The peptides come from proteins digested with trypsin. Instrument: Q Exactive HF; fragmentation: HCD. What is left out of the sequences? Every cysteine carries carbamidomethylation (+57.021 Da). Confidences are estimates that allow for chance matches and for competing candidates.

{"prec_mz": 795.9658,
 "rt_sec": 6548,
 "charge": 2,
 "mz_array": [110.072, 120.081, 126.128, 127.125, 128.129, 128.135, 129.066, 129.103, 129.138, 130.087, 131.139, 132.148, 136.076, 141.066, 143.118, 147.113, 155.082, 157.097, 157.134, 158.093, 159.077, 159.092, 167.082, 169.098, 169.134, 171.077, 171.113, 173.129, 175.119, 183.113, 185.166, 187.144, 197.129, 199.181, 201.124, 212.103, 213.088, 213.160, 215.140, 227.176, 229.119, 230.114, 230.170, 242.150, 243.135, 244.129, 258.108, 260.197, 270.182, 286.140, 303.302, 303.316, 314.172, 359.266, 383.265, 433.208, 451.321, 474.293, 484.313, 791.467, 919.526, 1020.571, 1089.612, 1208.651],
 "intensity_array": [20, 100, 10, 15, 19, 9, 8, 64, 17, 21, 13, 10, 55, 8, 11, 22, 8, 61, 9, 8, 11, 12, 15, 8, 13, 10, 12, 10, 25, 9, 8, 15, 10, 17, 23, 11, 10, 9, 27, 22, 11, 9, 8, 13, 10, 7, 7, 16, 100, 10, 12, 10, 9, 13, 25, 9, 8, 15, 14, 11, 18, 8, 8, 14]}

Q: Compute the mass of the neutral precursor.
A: It comes to 1589.917 Da, via (m/z − 1.00728) × 2.

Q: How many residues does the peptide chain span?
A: The peptide has 15 residues.

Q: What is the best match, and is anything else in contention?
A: [+43.0058]-LLLTSTGAGFIDVIK (confidence 0.90)

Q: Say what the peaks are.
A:
120.081 imm F
129.066 GA internal
129.103 a1
130.087 y1-NH3
141.066 TG-H2O internal
147.113 y1
157.097 b1
159.077 TG internal
185.166 VI-CO internal
187.144 LT-CO internal
197.129 LT-H2O internal
199.181 LL-CO internal
201.124 ID-CO internal
212.103 TGA-H2O internal
213.160 VI internal
215.140 LT internal
227.176 LL internal
229.119 ID internal
230.114 TGA internal
260.197 y2
270.182 b2
359.266 y3
383.265 b3
433.208 GFID internal
474.293 y4
484.313 b4
791.467 y7
919.526 y9
1020.571 y10
1208.651 y12

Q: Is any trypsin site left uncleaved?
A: No missed sites.

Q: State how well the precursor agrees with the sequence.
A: Calculation gives m/z 795.9587, hence an error of +8.9 ppm.

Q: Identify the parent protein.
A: Chitinase-like protein 4 (Chil4, Q91Z98), residues 178 to 192.

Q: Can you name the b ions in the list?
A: b1, b2, b3 and b4.